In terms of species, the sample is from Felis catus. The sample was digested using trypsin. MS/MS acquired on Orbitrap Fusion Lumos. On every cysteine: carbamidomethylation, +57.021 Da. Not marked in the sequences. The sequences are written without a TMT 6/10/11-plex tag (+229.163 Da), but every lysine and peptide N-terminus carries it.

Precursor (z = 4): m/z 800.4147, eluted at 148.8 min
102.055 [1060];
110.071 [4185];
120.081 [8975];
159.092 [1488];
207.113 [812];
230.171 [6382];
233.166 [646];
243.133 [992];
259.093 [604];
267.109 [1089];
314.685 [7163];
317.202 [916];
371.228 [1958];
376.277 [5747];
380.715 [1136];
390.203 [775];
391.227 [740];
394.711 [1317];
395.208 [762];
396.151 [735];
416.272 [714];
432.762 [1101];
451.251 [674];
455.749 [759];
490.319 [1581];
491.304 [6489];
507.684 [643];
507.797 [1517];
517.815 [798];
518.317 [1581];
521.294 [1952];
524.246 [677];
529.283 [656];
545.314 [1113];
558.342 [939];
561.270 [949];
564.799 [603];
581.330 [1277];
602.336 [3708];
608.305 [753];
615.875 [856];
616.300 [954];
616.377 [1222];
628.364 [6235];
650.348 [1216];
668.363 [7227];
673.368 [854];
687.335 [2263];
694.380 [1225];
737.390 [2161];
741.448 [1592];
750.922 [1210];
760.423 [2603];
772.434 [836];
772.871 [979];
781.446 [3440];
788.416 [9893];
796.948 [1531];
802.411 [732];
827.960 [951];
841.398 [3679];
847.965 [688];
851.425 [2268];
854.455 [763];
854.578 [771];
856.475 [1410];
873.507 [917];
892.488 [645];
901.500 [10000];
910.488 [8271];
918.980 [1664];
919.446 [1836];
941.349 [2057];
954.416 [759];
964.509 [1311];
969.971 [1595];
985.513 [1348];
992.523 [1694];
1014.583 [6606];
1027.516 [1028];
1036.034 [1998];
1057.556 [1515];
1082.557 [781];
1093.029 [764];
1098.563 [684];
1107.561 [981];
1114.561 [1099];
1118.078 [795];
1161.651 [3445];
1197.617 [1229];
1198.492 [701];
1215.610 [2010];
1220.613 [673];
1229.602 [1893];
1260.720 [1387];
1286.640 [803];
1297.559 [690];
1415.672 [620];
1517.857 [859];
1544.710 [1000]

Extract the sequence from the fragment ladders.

Precursor m/z 800.4147, charge 4+, neutral mass 3197.630 Da.

y ladder, read from the C-terminal end, beginning with water plus a proton (19.018):
y1 376.277: +357.259 = K(+229.16)
y2 491.304: +115.027 = D
y3 628.364: +137.060 = H
y4 741.448: +113.084 = L/I
y5 856.475: +115.027 = D
y6 985.513: +129.038 = E
y7 1114.561: +129.048 = E
y8 1215.610: +101.049 = T
y9 1286.640: +71.030 = A
MH+ exceeds the last y ion by 1912.00, corresponding to unidentified residues

Start at 1.007 (a proton) and follow the b series from the N-terminus:
b1 317.202: +316.195 = S with the terminal +229.16
b2 416.272: +99.070 = V
b3 545.314: +129.042 = E
b4 602.336: +57.022 = G
b5 788.416: +186.080 = W
b6 901.500: +113.084 = L/I
b7 1014.583: +113.083 = L/I
b8 1161.651: +147.068 = F
b9 1260.720: +99.069 = V
b(n) 1517.857: +257.137 = a gap that fits R + T (order open)

The complement of y 1286.640 lies 395.15 from b 1517.857: unidentified residues

Together the steps give SVEGWLLFV[257.137 Da][395.15 Da]ATEEDLHDK, with each open stretch written as its mass. Read L as L or I.

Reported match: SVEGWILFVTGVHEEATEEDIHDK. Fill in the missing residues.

257.137: TGV, 257.138 by calculation
395.15: HEE, 395.144 by calculation
Total: 3197.629 Da calculated, 3197.630 Da from the precursor.

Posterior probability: 0.99
Annotated peaks: 376.277 (y(1) +K), 491.304 (y(2) +D), 628.364 (y(3) +H), 314.685 (y(3)++), 741.448 (y(4) +I), 371.228 (y(4)++), 856.475 (y(5) +D), 985.513 (y(6) +E), 1114.561 (y(7) +E), 1215.610 (y(8) +T), 608.305 (y(8)++), 1286.640 (y(9) +A), 772.871 (y(11)++ +EE), 841.398 (y(12)++ +H), 561.270 (y(12)+++), 919.446 (y(14)++ +GV), 969.971 (y(15)++ +T), 1093.029 (y(17)++ +FV), 317.202 (b(1) +S), 416.272 (b(2) +V), 545.314 (b(3) +E), 602.336 (b(4) +G), 788.416 (b(5) +W), 901.500 (b(6) +I), 1014.583 (b(7) +L), 1161.651 (b(8) +F), 1260.720 (b(9) +V), 1517.857 (b(12) +TGV), 827.960 (b(13)++ +H), 892.488 (b(14)++ +E), 992.523 (b(16)++ +EA), 1107.561 (b(18)++ +TE), 1229.602 (b(20)++ +ED), 1098.563 (b(18)-H2O++), 760.423 (a(5)), 873.507 (a(6)), 259.093 (int. EE), 267.109 (int. HE), 395.208 (int. TGVH), 396.151 (int. HEE), 102.055 (Imm-E), 110.071 (Imm-H), 120.081 (Imm-F), 159.092 (Imm-W), 230.171 (intact tag)